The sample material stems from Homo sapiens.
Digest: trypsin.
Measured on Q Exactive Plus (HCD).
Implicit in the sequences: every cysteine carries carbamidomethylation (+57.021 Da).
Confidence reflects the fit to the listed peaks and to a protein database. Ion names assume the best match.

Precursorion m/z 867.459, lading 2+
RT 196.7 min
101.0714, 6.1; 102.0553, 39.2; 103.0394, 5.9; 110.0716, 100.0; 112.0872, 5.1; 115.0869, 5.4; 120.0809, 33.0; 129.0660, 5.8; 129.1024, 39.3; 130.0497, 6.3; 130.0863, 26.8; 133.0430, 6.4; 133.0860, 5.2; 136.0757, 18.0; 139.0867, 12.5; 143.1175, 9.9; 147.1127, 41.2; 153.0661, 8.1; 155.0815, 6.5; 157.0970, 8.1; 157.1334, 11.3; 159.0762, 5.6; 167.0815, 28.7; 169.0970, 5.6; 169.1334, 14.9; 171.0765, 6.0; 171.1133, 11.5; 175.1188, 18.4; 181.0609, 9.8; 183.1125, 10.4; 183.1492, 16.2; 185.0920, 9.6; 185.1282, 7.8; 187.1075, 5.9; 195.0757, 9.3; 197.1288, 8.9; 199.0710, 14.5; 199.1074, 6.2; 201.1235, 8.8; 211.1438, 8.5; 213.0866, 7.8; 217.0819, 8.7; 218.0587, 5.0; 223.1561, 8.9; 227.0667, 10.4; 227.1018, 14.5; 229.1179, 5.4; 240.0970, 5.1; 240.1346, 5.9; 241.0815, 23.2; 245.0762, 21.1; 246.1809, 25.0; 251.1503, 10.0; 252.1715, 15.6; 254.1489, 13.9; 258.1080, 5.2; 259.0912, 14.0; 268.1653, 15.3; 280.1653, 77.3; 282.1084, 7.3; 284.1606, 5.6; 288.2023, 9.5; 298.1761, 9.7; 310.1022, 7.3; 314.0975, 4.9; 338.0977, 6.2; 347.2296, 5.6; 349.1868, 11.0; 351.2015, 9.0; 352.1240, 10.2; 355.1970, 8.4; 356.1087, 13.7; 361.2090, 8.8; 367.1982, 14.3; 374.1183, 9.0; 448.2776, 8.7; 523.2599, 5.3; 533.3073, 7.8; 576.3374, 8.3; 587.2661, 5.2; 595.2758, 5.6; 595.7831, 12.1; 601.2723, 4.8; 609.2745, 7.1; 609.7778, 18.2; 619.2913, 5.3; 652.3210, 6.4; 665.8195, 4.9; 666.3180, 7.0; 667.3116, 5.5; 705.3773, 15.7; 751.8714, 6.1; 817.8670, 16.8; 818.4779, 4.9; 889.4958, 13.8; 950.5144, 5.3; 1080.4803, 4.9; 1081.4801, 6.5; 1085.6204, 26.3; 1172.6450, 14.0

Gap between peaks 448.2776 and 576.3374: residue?
The gap equals 128.0598 and corresponds to glutamine (Q), which has a residue mass of 128.0586.

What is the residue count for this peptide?
A total of 16 residues.

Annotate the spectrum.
{"y1": 147.1127, "y3": 347.2296, "y4": 448.2776, "y5": 576.3374, "y6": 705.3773, "y8": 889.4958, "y10": 1085.6204, "y11": 1172.6450, "b2": 185.1282, "b3": 352.1240, "y1-H2O": 129.1024, "y1-NH3": 130.0863, "b3-H3PO4": 254.1489, "b4-H3PO4": 351.2015, "a2": 157.1334, "Imm-Q": 101.0714, "Imm-E": 102.0553}

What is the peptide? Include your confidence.
ALS[Phospho]PLSPVAIEQTSLK (prob. 98%)

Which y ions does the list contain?
y1, y3, y4, y5, y6, y8, y10 and y11.

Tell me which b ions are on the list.
b2 and b3.